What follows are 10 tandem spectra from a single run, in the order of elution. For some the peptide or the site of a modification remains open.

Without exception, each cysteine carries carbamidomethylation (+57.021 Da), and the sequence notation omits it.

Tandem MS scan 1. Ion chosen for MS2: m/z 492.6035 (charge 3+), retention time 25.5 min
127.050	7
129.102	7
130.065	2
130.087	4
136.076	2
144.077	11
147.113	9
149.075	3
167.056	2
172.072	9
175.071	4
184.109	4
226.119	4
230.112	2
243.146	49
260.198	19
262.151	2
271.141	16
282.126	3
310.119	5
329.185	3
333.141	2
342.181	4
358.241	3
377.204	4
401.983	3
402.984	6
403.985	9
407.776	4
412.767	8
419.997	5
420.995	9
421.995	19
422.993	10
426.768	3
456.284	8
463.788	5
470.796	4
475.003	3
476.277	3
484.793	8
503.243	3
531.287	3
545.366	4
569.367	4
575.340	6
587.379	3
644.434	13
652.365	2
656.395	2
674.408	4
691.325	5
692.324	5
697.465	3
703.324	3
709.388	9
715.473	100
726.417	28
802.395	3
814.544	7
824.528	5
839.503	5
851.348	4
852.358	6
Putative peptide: KKSEDDVVVVTEK [fairly high, 90%]
Fragment assignments: 147.11 [y1] | 377.20 [y3] | 575.34 [y5] | 674.41 [y6] | 129.10 [b2++] | 703.32 [b6] | 802.40 [b7] | 130.09 [y1-NH3] | 656.40 [y6-H2O]

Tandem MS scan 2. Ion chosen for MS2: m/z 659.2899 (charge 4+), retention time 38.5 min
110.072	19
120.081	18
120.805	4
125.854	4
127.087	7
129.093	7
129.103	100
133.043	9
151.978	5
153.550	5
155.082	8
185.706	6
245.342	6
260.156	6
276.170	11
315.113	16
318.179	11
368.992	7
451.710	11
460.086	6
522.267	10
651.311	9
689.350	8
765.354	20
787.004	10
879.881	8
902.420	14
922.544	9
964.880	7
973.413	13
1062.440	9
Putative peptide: FKGPCVSTHNCANVCHNEGFGGGK [fairly high, 90%]
Fragment assignments: 318.18 [y4] | 522.27 [y6] | 651.31 [y7] | 765.35 [y8] | 902.42 [y9] | 451.71 [y9++] | 1062.44 [y10] | 973.41 [y18++] | 787.00 [y22+++] | 276.17 [b2] | 689.35 [b6] | 129.10 [y1-H2O] | 964.88 [y18-NH3++] | 127.09 [int GP-CO] | 155.08 [int GP] | 315.11 [int GPC] | 110.07 [imm. H] | 120.08 [imm. F] | 133.04 [imm. C(cam)]

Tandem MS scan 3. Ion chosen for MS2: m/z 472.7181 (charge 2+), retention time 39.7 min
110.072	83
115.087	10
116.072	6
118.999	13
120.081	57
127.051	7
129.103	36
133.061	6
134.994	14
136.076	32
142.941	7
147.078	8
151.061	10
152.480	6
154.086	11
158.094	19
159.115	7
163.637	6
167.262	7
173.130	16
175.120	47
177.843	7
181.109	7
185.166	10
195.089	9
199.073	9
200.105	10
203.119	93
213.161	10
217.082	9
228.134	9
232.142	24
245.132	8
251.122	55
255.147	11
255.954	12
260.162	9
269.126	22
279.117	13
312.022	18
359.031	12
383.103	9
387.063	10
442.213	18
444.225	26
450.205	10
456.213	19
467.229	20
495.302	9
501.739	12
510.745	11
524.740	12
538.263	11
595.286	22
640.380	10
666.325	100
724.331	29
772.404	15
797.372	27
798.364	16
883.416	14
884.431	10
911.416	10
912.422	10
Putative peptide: FMAQYER [fairly high, 95%]
Fragment assignments: 175.12 [y1] | 467.23 [y3] | 595.29 [y4] | 666.33 [y5] | 797.37 [y6] | 279.12 [b2] | 158.09 [y1-NH3] | 450.21 [y3-NH3] | 251.12 [a2] | 120.08 [imm. F] | 136.08 [imm. Y]

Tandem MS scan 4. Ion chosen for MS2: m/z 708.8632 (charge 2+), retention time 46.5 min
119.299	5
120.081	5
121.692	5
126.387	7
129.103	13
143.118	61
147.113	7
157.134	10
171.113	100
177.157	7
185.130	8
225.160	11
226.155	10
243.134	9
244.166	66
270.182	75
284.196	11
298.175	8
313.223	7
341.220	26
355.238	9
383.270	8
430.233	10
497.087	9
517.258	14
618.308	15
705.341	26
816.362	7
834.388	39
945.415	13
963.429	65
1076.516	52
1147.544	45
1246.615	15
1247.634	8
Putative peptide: AVVALEESTSGEPK [high, 99%]
Fragment assignments: 147.11 [y1] | 244.17 [y2] | 430.23 [y4] | 517.26 [y5] | 618.31 [y6] | 705.34 [y7] | 834.39 [y8] | 963.43 [y9] | 1076.52 [y10] | 1147.54 [y11] | 1246.62 [y12] | 171.11 [b2] | 270.18 [b3] | 341.22 [b4] | 129.10 [y1-H2O] | 226.16 [y2-H2O] | 816.36 [y8-H2O] | 945.42 [y9-H2O] | 143.12 [a2] | 313.22 [a4] | 157.13 [int AL-CO] | 185.13 [int AL] | 243.13 [int LE] | 284.20 [int VAL]

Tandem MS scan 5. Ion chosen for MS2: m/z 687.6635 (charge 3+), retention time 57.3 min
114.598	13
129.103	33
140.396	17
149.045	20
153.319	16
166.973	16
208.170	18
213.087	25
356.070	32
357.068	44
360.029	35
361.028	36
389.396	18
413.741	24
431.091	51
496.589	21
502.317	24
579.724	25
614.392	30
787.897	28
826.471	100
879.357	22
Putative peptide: SKDDSGTGMVDAAPDIGPTVK [low, 60%]
Fragment assignments: 614.39 [y6] | 826.47 [y8] | 413.74 [y8++] | 879.36 [b9] | 129.10 [y1-H2O]

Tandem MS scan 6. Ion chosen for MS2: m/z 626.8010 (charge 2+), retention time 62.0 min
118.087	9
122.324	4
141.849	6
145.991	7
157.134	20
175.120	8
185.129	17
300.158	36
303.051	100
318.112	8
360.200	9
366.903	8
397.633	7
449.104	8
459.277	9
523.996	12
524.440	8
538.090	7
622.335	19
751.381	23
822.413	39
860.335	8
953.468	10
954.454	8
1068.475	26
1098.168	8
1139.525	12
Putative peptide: LADMAEYVGQR [high, 99%]
Fragment assignments: 175.12 [y1] | 360.20 [y3] | 459.28 [y4] | 622.34 [y5] | 751.38 [y6] | 822.41 [y7] | 953.47 [y8] | 1068.48 [y9] | 1139.53 [y10] | 185.13 [b2] | 300.16 [b3] | 157.13 [a2] | 318.11 [int ADM]

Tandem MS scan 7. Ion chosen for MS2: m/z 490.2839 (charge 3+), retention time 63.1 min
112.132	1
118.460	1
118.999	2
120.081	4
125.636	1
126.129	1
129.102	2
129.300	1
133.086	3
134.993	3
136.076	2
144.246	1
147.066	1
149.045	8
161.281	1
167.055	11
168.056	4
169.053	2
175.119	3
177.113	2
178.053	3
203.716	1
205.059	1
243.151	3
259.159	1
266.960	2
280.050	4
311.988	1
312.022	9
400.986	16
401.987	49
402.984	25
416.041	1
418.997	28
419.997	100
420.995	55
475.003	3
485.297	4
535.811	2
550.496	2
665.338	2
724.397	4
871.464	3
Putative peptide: ERIPVEFLPGRR [fairly high, 90%]
Fragment assignments: 175.12 [y1] | 485.30 [y4] | 243.15 [y4++] | 535.81 [y9++] | 724.40 [b6] | 871.46 [b7] | 120.08 [imm. F]

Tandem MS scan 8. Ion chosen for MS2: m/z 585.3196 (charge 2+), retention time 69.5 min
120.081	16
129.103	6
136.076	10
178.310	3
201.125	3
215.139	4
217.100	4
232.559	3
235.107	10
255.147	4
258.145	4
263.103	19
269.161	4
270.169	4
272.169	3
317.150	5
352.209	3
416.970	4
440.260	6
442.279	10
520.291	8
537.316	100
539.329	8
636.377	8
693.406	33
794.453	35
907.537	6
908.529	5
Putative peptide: FDLTGVPPAPR [high, 99%]
Fragment assignments: 272.17 [y2] | 440.26 [y4] | 537.32 [y5] | 269.16 [y5++] | 693.41 [y7] | 794.45 [y8] | 907.54 [y9] | 263.10 [b2] | 255.15 [y2-NH3] | 520.29 [y5-NH3] | 235.11 [a2] | 215.14 [int LT] | 258.15 [int TGV] | 120.08 [imm. F]

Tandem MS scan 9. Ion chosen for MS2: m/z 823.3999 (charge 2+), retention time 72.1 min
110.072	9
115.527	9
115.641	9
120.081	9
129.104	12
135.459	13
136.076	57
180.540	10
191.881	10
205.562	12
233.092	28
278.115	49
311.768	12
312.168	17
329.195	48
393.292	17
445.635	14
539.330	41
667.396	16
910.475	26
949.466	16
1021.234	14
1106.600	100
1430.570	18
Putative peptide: YNFDPVNEQPLPGR [fairly high, 90%]
Fragment assignments: 329.20 [y3] | 539.33 [y5] | 667.40 [y6] | 910.48 [y8] | 1106.60 [y10] | 278.12 [b2] | 312.17 [y3-NH3] | 120.08 [imm. F] | 136.08 [imm. Y]

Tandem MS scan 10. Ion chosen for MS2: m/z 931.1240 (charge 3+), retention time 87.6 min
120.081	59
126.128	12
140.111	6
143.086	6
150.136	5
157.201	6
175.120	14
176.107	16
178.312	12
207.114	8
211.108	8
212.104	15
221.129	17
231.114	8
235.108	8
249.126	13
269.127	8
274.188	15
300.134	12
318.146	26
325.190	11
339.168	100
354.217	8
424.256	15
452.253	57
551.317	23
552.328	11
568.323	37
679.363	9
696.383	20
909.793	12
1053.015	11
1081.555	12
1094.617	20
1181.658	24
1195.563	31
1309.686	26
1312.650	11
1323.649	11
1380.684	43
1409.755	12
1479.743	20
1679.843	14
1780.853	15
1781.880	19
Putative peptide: FTSFFGPNITAEVGKGESENLYEVR [fairly high, 90%]
Fragment assignments: 175.12 [y1] | 274.19 [y2] | 1195.56 [y10] | 1323.65 [y11] | 1380.68 [y12] | 1479.74 [y13] | 1679.84 [y15] | 1780.85 [y16] | 1053.02 [y19++] | 1081.56 [y20++] | 249.13 [b2] | 231.11 [b2-H2O] | 318.15 [b3-H2O] | 221.13 [a2] | 269.13 [int GPN] | 325.19 [int PNI] | 120.08 [imm. F]

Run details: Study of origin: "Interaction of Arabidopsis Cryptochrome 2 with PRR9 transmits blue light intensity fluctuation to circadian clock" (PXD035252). Source organism: Arabidopsis thaliana. Two-week-old PRR9:PRR9-GFP seedlings, 5 h blue light; GFP-Trap immunoprecipitation, on-bead trypsin digestion; 20 cm EASY-Spray C18 nanoLC, 75 min gradient; Orbitrap Fusion Lumos DDA with HCD; Proteome Discoverer 2.4 with phosphorylation as variable modification. Sample conditions: genotype: PRR9:PRR9-GFP transgenic; material: seedlings; treatment: blue light 40 µmol m-2 s-1; time: 5 h blue light from ZT0 (ZT5); medium: MS medium with 3% sucrose; extract: GFP-Trap immunoprecipitation of PRR9-GFP, on-bead trypsin digest. Proteolysis: trypsin. MS2 spectra: HCD, acquired on Orbitrap Fusion Lumos.